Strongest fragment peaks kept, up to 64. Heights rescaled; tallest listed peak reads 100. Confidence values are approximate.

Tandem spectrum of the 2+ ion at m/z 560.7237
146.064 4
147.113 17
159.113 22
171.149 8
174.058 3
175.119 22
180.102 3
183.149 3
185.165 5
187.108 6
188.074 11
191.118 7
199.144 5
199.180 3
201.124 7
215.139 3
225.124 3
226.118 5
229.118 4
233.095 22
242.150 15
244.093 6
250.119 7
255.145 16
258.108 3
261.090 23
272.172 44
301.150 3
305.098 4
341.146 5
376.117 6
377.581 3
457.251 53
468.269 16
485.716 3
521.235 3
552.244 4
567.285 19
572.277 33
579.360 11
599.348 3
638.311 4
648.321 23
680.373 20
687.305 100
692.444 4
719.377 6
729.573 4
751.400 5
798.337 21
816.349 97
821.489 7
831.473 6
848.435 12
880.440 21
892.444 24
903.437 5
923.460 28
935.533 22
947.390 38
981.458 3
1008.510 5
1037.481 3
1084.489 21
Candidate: (ac)-MMEDDGQPR
Estimated confidence: secure, 99%
Formula: C43H69N13O18S2; Mass error: +0.3 ppm; Matched intensity: 53%; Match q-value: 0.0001; From protein: Nucleolysin TIAR (Tial1, P70318); Residues: 1-9; Protein's organism: Mus musculus; Measured neutral mass: 1119.433 Da; Order not fixed by the main ion series: G6-Q7
Labelled peaks: a1+ at 146.064; b1+ at 174.058; y1+ at 175.119; QP internal at 226.118; ME-CO internal at 233.095; y2-NH3+ at 255.145; ME internal at 261.090; y2+ at 272.172; b2+ at 305.098; MED internal at 376.117; y4+ at 457.251; y5+ at 572.277; y6+ at 687.305; y7-H2O+ at 798.337; y7+ at 816.349; y8+ at 947.390

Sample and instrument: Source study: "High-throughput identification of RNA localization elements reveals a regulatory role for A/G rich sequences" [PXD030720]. Derived from Mus musculus. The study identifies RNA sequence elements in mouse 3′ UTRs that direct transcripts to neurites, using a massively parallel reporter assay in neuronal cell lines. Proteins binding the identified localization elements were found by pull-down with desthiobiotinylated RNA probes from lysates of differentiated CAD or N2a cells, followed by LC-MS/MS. Recorded for this sample: material: RNA pull-down eluate from differentiated neuronal cell lysate; extract: desthiobiotinylated RNA affinity purification. Digestion was done with trypsin. Measured on Q Exactive HF. The peak lists were processed by MaxQuant, which moves fragments of known charge to their 1+ m/z.